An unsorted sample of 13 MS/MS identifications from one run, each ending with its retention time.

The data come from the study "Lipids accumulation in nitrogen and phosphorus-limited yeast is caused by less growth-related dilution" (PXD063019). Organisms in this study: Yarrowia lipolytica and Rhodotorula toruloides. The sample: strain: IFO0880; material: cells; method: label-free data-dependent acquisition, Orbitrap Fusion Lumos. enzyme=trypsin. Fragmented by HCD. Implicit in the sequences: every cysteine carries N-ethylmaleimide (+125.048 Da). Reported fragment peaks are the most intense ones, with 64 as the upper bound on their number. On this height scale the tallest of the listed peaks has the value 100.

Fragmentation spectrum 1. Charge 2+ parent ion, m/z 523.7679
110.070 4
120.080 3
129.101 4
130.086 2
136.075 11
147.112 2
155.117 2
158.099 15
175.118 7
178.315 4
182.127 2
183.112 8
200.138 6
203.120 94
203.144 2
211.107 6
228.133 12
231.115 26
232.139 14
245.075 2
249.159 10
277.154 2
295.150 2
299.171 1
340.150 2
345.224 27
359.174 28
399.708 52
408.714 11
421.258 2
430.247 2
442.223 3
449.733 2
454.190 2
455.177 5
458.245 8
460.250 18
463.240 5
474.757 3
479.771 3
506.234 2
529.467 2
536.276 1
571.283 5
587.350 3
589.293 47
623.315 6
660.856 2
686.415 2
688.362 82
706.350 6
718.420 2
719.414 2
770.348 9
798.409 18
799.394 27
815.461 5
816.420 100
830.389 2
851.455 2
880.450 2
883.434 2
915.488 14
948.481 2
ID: MVQVEDLGR, confident, 99%
Explained peaks: 175.12 = y1; 200.14 = internal VQ-CO; 203.12 = a2; 228.13 = internal VQ; 231.12 = b2; 232.14 = y2; 245.08 = internal ED; 295.15 = y5 2+; 345.22 = y3; 359.17 = b3; 399.71 = y7-H2O 2+; 408.71 = y7 2+; 430.25 = a4; 449.73 = y8-NH3 2+; 458.25 = b4; 460.25 = y4; 571.28 = y5-H2O; 589.29 = y5; 688.36 = y6; 798.41 = y7-H2O; 799.39 = y7-NH3; 816.42 = y7; 915.49 = y8
RT: 44.0 min

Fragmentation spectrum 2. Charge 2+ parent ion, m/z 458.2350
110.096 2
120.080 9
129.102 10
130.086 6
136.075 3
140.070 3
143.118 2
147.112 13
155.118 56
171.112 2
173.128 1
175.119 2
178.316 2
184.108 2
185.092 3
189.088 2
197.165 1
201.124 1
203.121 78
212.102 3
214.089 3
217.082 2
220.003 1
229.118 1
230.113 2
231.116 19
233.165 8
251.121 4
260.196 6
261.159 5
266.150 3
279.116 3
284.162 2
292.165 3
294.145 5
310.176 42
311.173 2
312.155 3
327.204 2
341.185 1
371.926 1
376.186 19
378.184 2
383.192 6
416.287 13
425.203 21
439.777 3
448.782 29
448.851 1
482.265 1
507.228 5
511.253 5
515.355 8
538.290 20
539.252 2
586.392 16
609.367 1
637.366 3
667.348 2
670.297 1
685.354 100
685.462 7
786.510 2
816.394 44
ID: VMFIDYK, confident, 99%
Explained peaks: 120.08 = imm(F); 129.10 = y1-H2O; 130.09 = y1-NH3; 136.08 = imm(Y); 147.11 = y1; 201.12 = internal ID-CO; 203.12 = a2; 229.12 = internal ID; 231.12 = b2; 233.17 = internal FI-CO; 251.12 = internal MF-CO; 261.16 = internal FI; 279.12 = internal MF; 292.17 = y2-H2O; 310.18 = y2; 376.19 = internal FID; 378.18 = b3; 425.20 = y3; 507.23 = internal MFID; 538.29 = y4; 539.25 = internal FIDY; 667.35 = y5-H2O; 685.35 = y5; 816.39 = y6
RT: 57.5 min

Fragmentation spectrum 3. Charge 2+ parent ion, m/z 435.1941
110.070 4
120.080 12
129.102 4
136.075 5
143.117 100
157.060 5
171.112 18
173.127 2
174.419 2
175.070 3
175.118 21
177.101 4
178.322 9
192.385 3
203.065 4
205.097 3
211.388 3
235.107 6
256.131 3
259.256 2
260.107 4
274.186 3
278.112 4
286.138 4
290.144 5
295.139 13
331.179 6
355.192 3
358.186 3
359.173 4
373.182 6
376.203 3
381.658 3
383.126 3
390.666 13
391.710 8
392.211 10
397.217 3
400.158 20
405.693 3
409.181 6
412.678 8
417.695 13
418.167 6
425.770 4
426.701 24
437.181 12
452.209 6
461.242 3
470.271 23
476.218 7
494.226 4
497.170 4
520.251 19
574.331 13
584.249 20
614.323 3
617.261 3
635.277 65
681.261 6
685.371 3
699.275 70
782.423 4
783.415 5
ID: GLDFM[Oxidation]DR, confident, 99%
Explained peaks: 120.08 = imm(F); 143.12 = a2; 171.11 = b2; 175.12 = y1; 286.14 = b3; 290.14 = y2; 373.18 = y3-CH4SO; 437.18 = y3; 520.25 = y4-CH4SO; 584.25 = y4; 635.28 = y5-CH4SO; 681.26 = y5-H2O; 699.28 = y5
RT: 34.5 min

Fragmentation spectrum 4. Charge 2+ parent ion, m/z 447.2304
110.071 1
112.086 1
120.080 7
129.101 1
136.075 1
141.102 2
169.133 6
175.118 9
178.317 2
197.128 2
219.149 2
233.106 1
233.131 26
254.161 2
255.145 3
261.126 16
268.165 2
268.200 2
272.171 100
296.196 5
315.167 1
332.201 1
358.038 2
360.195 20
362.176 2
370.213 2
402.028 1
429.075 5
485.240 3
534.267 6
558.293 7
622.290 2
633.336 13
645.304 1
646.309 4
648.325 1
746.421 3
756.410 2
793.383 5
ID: M[Oxidation]LVFDPR, confident, 99%
Explained peaks: 112.09 = imm(R-NH3); 120.08 = imm(F); 175.12 = y1; 197.13 = b2-CH4SO; 233.13 = a2; 254.16 = y2-H2O; 255.15 = y2-NH3; 261.13 = b2; 272.17 = y2; 296.20 = b3-CH4SO; 332.20 = a3; 360.20 = b3; 534.27 = y4; 558.29 = b5-CH4SO; 622.29 = b5; 633.34 = y5; 746.42 = y6
RT: 48.4 min

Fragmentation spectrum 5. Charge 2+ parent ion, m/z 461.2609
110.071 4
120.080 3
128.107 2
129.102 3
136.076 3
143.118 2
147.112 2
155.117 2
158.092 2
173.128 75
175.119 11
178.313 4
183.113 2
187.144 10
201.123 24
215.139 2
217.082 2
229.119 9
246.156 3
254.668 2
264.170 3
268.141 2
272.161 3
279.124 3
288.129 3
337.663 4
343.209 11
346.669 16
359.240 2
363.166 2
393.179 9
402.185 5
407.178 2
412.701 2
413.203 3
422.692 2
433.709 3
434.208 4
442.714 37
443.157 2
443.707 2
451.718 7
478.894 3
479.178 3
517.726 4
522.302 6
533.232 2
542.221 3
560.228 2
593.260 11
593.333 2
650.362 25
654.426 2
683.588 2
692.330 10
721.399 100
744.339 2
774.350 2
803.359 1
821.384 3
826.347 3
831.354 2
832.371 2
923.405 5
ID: TVAGAYIAR, confident, 99%
Explained peaks: 136.08 = imm(Y); 158.09 = y1-NH3; 173.13 = a2; 175.12 = y1; 183.11 = b2-H2O; 201.12 = b2; 246.16 = y2; 272.16 = b3; 359.24 = y3; 363.17 = internal AGAY; 522.30 = y4; 650.36 = y6; 721.40 = y7
RT: 32.5 min

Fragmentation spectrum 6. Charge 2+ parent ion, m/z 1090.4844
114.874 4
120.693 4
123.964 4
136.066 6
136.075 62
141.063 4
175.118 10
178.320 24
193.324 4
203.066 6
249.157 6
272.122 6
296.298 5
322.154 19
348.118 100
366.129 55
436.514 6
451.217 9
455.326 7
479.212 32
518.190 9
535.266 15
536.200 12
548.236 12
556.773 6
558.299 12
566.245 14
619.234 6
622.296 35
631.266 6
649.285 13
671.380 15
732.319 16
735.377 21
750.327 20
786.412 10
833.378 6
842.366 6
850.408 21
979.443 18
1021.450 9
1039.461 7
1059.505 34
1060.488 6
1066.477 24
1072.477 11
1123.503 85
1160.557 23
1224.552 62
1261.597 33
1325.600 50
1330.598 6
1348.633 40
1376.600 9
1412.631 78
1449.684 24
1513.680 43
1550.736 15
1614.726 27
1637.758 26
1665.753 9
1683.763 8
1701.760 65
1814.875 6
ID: DSYISTTSTTGSEDLSNVM[Oxidation]R, confident, 99%
Explained peaks: 136.08 = imm(Y); 175.12 = y1; 203.07 = b2; 322.15 = y2; 348.12 = b3-H2O; 366.13 = b3; 451.22 = a4; 479.21 = b4; 535.27 = y4; 548.24 = b5-H2O; 558.30 = y5-CH4SO; 566.25 = b5; 622.30 = y5; 649.29 = b6-H2O; 671.38 = y6-CH4SO; 735.38 = y6; 750.33 = b7-H2O; 786.41 = y7-CH4SO; 833.38 = y7-NH3; 850.41 = y7; 979.44 = y8; 1039.46 = b10-H2O; 1059.51 = y10-CH4SO; 1066.48 = y9; 1123.50 = y10; 1160.56 = y11-CH4SO; 1224.55 = y11; 1261.60 = y12-CH4SO; 1325.60 = y12; 1348.63 = y13-CH4SO; 1412.63 = y13; 1449.68 = y14-CH4SO; 1513.68 = y14; 1550.74 = y15-CH4SO; 1614.73 = y15; 1637.76 = y16-CH4SO; 1701.76 = y16
RT: 49.1 min

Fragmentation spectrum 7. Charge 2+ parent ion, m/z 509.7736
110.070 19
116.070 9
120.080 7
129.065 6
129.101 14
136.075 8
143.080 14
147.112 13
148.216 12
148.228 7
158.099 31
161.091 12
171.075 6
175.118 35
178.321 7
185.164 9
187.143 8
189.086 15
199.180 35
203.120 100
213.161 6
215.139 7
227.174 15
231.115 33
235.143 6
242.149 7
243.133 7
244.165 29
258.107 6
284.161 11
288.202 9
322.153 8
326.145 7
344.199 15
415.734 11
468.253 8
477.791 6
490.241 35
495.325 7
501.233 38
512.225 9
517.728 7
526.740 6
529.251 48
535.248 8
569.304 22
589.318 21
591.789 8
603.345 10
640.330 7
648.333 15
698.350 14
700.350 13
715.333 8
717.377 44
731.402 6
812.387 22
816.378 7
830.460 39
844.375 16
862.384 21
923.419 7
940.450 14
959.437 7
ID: STIQEELAK, probable, 95%
Explained peaks: 129.10 = y1-H2O; 147.11 = y1; 161.09 = a2; 171.08 = b2-H2O; 189.09 = b2; 284.16 = b3-H2O; 415.73 = y7 2+; 589.32 = y5; 700.35 = y6-NH3; 717.38 = y6; 830.46 = y7
RT: 36.1 min

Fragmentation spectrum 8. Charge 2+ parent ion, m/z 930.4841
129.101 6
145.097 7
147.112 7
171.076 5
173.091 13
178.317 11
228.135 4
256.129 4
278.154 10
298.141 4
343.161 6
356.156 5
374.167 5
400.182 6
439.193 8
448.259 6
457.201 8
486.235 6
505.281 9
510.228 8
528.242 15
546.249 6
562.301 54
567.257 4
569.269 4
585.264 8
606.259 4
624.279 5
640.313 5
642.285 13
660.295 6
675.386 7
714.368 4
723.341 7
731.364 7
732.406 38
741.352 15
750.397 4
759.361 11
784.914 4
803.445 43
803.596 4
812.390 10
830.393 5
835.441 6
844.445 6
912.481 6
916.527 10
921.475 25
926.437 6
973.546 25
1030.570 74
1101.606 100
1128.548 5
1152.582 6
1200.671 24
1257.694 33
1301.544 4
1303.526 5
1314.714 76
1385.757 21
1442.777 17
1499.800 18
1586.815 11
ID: TATSGGAGGVAGGIAGIGGGLMK, confident, 99%
Explained peaks: 129.10 = y1-H2O; 145.10 = a2; 147.11 = y1; 173.09 = b2; 228.14 = internal GVA; 256.13 = b3-H2O; 278.15 = y2; 343.16 = b4-H2O; 400.18 = b5-H2O; 448.26 = y4; 457.20 = b6-H2O; 505.28 = y5; 528.24 = b7-H2O; 546.25 = b7; 562.30 = y6; 585.26 = b8-H2O; 642.29 = b9-H2O; 660.30 = b9; 675.39 = y7; 731.36 = a10; 732.41 = y8; 741.35 = b10-H2O; 750.40 = y19 2+; 759.36 = b10; 784.91 = y20-H2O 2+; 803.45 = y9; 812.39 = b11-H2O; 830.39 = b11; 835.44 = y21-H2O 2+; 844.45 = y21 2+; 916.53 = y10; 921.48 = precursor-H2O 2+; 926.44 = b13-H2O; 973.55 = y11; 1030.57 = y12; 1101.61 = y13; 1128.55 = b15; 1200.67 = y14; 1257.69 = y15; 1314.71 = y16; 1385.76 = y17; 1442.78 = y18; 1499.80 = y19; 1586.82 = y20
RT: 68.5 min

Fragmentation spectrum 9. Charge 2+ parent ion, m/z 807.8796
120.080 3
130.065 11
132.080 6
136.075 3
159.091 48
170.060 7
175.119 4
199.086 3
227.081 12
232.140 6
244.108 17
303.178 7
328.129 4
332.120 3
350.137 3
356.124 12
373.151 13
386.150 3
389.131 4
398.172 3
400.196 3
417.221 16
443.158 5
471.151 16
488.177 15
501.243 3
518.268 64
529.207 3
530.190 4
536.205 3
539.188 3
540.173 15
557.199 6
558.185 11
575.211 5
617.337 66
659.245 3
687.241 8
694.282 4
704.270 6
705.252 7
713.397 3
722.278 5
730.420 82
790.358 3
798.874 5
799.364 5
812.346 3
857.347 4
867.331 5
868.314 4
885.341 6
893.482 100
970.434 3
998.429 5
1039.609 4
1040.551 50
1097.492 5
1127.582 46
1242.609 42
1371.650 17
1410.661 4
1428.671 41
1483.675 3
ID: WGEDSFYLVTNAGR, confident, 99%
Explained peaks: 120.08 = imm(F); 136.08 = imm(Y); 159.09 = imm(W); 175.12 = y1; 232.14 = y2; 244.11 = b2; 303.18 = y3; 350.14 = internal DSF; 373.15 = b3; 389.13 = internal GEDS; 398.17 = internal SFY; 400.20 = y4-NH3; 417.22 = y4; 488.18 = b4; 501.24 = y5-NH3; 518.27 = y5; 557.20 = b5-H2O; 575.21 = b5; 617.34 = y6; 694.28 = a6; 704.27 = b6-H2O; 713.40 = y7-NH3; 722.28 = b6; 730.42 = y7; 798.87 = precursor-H2O 2+; 799.36 = precursor-NH3 2+; 857.35 = a7; 867.33 = b7-H2O; 885.34 = b7; 893.48 = y8; 970.43 = a8; 998.43 = b8; 1040.55 = y9; 1097.49 = b9; 1127.58 = y10; 1242.61 = y11; 1371.65 = y12; 1410.66 = y13-H2O; 1428.67 = y13
RT: 72.1 min

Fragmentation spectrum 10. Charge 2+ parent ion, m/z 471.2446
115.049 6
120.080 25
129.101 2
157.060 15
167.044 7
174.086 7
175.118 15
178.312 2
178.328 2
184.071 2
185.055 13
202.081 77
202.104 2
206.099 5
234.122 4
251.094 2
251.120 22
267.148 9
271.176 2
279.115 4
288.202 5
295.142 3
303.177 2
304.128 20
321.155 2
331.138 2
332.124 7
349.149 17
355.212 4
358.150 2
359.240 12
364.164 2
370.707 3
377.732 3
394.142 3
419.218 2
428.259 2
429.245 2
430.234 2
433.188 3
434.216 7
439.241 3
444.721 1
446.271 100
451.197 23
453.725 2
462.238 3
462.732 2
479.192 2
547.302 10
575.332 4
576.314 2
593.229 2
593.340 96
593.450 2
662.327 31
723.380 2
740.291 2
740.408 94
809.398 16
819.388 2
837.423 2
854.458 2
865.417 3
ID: SNFFSAIR, confident, 99%
Explained peaks: 120.08 = imm(F); 174.09 = a2; 175.12 = y1; 184.07 = b2-H2O; 185.06 = b2-NH3; 202.08 = b2; 267.15 = internal FF-CO; 271.18 = y2-NH3; 288.20 = y2; 295.14 = internal FF; 321.16 = a3; 331.14 = b3-H2O; 332.12 = b3-NH3; 349.15 = b3; 359.24 = y3; 370.71 = y6 2+; 419.22 = y7-NH3 2+; 428.26 = y4-H2O; 429.25 = y4-NH3; 446.27 = y4; 462.24 = precursor-H2O 2+; 462.73 = precursor-NH3 2+; 479.19 = b4-NH3; 575.33 = y5-H2O; 576.31 = y5-NH3; 593.34 = y5; 723.38 = y6-NH3; 740.41 = y6; 837.42 = y7-NH3; 854.46 = y7
Further peaks fit a co-eluting peptide: MFDIMQR (2+, m/z 470.72): 279.12 = b2; 303.18 = y2; 394.14 = b3; 434.22 = y3; 547.30 = y4; 662.33 = y5; 809.40 = y6
RT: 57.8 min

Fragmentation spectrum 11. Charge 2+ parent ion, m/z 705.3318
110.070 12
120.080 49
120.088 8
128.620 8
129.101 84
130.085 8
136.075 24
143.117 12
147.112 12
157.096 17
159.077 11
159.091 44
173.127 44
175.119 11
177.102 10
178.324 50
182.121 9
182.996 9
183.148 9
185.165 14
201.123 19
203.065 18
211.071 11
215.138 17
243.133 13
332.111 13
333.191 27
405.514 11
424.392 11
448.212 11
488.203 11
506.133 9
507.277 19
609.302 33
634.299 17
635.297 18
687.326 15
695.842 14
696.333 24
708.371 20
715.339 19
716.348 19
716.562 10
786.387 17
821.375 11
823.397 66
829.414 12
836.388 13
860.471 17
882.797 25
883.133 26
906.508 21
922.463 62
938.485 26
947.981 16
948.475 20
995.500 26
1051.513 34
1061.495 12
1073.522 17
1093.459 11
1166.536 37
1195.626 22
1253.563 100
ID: GVSDEVDVFEWK, confident, 99%
Explained peaks: 120.08 = imm(F); 129.10 = a2; 130.09 = y1-NH3; 147.11 = y1; 157.10 = b2; 159.09 = imm(W); 203.07 = internal SD; 332.11 = internal SDE; 333.19 = y2; 488.20 = b5; 609.30 = y4; 696.33 = precursor-H2O 2+; 708.37 = y5; 823.40 = y6; 922.46 = y7; 1051.51 = y8; 1166.54 = y9; 1253.56 = y10
RT: 80.4 min

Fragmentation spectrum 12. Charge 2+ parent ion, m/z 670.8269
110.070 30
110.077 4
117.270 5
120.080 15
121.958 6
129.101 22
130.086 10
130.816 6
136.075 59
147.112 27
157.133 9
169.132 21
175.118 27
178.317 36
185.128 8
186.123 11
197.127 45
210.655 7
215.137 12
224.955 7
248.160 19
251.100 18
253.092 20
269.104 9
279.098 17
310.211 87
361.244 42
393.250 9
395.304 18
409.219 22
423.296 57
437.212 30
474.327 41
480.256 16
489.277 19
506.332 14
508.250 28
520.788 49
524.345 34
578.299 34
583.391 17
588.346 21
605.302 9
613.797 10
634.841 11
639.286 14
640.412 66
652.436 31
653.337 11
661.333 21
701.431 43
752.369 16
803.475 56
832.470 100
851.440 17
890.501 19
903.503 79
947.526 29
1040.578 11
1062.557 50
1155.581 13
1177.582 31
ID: YDDGSYGPVLVR, confident, 99%
Explained peaks: 136.08 = imm(Y); 175.12 = y1; 251.10 = a2; 279.10 = b2; 310.21 = internal PVL; 583.39 = y5; 640.41 = y6; 803.48 = y7; 890.50 = y8; 947.53 = y9; 1062.56 = y10; 1177.58 = y11
RT: 50.4 min

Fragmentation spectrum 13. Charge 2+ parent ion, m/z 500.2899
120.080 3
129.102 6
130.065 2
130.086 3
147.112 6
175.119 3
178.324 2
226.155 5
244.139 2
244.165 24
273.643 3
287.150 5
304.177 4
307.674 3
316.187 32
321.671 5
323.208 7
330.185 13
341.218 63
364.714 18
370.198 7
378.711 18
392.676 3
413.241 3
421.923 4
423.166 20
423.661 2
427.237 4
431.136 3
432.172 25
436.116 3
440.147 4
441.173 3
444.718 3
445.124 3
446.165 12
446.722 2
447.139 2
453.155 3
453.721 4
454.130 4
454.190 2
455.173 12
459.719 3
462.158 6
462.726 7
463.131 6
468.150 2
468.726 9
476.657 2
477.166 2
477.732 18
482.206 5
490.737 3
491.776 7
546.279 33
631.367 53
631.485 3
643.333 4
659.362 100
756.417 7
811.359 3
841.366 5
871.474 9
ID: FRQNLPPK, confident, 98%
Explained peaks: 120.08 = imm(F); 129.10 = y1-H2O; 130.09 = y1-NH3; 147.11 = y1; 226.16 = y2-H2O; 244.17 = y2; 273.64 = b4 2+; 287.15 = b2-NH3; 304.18 = b2; 321.67 = b5-NH3 2+; 323.21 = y3-H2O; 330.19 = b5 2+; 341.22 = y3; 370.20 = b6-NH3 2+; 378.71 = b6 2+; 427.24 = b7 2+; 491.78 = precursor-NH3 2+; 546.28 = b4; 631.37 = a5; 659.36 = b5; 756.42 = b6
RT: 23.9 min